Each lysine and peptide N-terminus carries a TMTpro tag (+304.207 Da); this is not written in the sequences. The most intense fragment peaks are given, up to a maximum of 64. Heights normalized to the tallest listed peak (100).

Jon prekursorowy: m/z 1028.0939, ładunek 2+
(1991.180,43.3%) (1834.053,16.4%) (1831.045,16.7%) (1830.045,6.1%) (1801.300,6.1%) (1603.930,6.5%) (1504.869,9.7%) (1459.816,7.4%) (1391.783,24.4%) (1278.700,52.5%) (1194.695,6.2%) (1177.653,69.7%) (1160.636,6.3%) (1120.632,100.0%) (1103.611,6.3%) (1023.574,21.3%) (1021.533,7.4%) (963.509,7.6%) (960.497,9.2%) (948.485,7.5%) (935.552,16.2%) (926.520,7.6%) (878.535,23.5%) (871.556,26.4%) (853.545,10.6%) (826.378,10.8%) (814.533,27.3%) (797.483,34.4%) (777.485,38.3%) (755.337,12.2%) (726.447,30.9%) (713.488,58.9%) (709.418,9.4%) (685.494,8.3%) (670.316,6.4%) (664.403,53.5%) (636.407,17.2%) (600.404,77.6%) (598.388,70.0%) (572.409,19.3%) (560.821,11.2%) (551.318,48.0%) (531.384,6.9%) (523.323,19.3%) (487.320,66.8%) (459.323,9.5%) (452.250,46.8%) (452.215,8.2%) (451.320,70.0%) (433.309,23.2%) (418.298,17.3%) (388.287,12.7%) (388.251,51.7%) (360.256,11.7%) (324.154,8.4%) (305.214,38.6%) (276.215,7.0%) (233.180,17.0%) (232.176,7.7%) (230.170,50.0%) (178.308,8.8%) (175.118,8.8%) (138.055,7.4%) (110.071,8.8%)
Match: M[+15.9949]VIITGPPEAQFK, almost certain, 99%
Calculated mass: 2054.1731 Da
Precursor mass error: +0.1 ppm
Bonds covered: 12 of 12
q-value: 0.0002
Observed mass: 2054.173 Da
Residues whose order the peaks leave open: none
Marked peaks:
305.21	cleaved tag
324.15	int(PPE)
433.31	y1-18
451.32	y1
452.25	b1
487.32	b2-64
523.32	a2
551.32	b2
560.82	y7^2
598.39	y2
600.40	b3-64
636.41	a3
664.40	b3
670.32	int(PPEAQF)
709.42	y3-17
713.49	b4-64
726.45	y3
777.49	b4
797.48	y4
814.53	b5-64
871.56	b6-64
878.54	b5
926.52	y5
935.55	b6
1023.57	y6
1103.61	y7-17
1120.63	y7
1160.64	y8-17
1177.65	y8
1278.70	y9
1391.78	y10
1504.87	y11
1603.93	y12

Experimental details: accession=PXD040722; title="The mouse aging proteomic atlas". Sampled organism(s): Mus musculus. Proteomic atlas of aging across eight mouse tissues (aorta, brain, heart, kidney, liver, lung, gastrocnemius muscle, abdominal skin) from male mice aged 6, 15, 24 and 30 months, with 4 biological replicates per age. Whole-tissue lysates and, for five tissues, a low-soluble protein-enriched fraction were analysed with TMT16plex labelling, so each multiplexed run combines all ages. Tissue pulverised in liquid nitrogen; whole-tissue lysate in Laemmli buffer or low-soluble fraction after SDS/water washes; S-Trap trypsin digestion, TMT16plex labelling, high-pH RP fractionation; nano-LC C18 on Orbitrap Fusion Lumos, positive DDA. Sample conditions: strain: C57BL/6J; genotype: wild type; mixed in run: ages 6, 15, 24 and 30 months. Protease for the digest: trypsin. Run on Orbitrap Fusion Lumos.